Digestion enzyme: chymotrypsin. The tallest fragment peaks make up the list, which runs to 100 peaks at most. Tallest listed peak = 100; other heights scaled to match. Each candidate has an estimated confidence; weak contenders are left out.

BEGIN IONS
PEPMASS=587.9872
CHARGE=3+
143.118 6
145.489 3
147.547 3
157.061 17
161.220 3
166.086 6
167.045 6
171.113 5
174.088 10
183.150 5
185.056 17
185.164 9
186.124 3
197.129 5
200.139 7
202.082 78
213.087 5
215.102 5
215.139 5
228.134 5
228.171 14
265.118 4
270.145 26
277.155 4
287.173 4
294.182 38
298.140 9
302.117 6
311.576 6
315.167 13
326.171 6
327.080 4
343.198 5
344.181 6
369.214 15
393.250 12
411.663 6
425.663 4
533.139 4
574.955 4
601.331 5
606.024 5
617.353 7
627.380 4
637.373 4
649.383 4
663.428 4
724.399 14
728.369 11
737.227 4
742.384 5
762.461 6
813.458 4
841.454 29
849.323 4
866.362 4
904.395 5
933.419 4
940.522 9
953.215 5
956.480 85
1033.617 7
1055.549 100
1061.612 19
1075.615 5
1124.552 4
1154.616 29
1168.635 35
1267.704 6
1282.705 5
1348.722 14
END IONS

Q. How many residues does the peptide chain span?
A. It contains 16 residues.

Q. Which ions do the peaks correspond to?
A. 166.086 [y1 +F], 294.182 [y2 +K], 393.250 [y3 +V], 197.129 [y3++], 617.353 [y11++], 1348.722 [y12 +D], 724.399 [y13++ +V], 202.082 [b2 +SN], 315.167 [b3 +I], 940.522 [b9], 277.155 [y2-NH3], 185.056 [b2-NH3], 298.140 [b3-NH3], 174.088 [a2], 287.173 [a3], 343.198 [int. DVK]

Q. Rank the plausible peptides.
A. SNIVDLARATNVDVKF 99%

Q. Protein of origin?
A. Succinate--CoA ligase [ADP-forming] subunit beta, mitochondrial (suca-1, P53588), residues 416 to 431.